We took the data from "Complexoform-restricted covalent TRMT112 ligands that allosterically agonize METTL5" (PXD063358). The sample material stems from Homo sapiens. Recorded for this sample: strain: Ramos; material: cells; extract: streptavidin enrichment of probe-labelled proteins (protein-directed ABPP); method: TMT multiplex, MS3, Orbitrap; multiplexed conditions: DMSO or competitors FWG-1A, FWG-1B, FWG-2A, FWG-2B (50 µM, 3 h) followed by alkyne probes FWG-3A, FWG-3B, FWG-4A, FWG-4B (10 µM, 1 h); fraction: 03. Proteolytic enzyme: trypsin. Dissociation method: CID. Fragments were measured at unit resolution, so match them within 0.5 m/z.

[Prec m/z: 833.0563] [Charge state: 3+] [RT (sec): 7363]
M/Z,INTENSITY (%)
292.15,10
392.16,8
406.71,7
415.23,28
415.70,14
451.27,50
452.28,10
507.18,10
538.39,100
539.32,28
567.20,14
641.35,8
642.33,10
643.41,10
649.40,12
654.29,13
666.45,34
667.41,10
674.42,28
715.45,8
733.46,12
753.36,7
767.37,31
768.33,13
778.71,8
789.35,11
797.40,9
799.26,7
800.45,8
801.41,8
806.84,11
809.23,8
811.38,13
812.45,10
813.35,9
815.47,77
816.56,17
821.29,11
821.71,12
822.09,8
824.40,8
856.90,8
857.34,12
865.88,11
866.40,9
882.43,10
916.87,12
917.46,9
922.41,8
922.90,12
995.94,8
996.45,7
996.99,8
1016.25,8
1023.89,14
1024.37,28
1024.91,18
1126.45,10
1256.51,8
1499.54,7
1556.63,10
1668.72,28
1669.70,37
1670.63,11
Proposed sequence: DYLDFLDDEEDQGIYQSK[TMTpro] (high)
Calculated monoisotopic mass: 2496.1505 Da
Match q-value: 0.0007
Neutral mass: 2496.147 Da
Assigned peaks:
mz,ion
538.39,y2
451.27,y1
666.45,y3
767.37,b6
1024.37,b17(2+)
1668.72,b14
415.23,y4(2+)
539.32,y2 isotope
768.33,b6 isotope
654.29,b5
649.40,y3-NH3
916.87,b15(2+)
922.90,y13(2+)
865.88,y12(2+)
507.18,b4
667.41,y3 isotope
452.28,y1 isotope
1126.45,b9
882.43,b7
856.90,y12-H2O(2+)
778.71,b13(2+)
995.94,y14(2+)
392.16,b3
799.26,y11-H2O(2+)